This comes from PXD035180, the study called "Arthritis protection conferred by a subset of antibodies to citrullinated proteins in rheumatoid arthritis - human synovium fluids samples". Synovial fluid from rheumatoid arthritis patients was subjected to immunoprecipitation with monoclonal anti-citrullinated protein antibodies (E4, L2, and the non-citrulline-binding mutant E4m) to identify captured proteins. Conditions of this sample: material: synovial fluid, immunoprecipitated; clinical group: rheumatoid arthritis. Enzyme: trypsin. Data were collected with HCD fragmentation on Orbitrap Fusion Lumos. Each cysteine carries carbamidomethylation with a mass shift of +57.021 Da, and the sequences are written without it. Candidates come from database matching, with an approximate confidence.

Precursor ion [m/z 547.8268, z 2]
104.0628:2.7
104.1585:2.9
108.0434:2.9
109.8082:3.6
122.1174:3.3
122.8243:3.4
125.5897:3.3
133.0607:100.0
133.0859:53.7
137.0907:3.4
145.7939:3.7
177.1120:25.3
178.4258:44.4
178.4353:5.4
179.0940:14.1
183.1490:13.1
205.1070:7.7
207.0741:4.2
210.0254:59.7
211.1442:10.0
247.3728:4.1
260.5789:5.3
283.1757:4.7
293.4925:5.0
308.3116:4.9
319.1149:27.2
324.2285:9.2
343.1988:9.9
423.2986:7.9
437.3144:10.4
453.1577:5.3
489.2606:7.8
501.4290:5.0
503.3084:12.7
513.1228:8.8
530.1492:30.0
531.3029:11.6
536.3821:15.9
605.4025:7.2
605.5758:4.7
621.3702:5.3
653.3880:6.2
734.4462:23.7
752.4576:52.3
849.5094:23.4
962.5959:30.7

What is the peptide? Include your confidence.
1. VPLLLSEPIN (very strong, 98%)

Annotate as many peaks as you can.
133.0607: y1
343.1988: y3
423.2986: b4
536.3821: b5
752.4576: b7
849.5094: b8
962.5959: b9
605.4025: b6-H2O
734.4462: b7-H2O
324.2285: internal PLL
437.3144: internal PLLL
653.3880: internal PLLLSE

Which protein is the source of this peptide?
Apolipoprotein B-100 (APOB, P04114), residues 2026 to 2035.

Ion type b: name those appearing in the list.
b4, b5, b7, b8 and b9.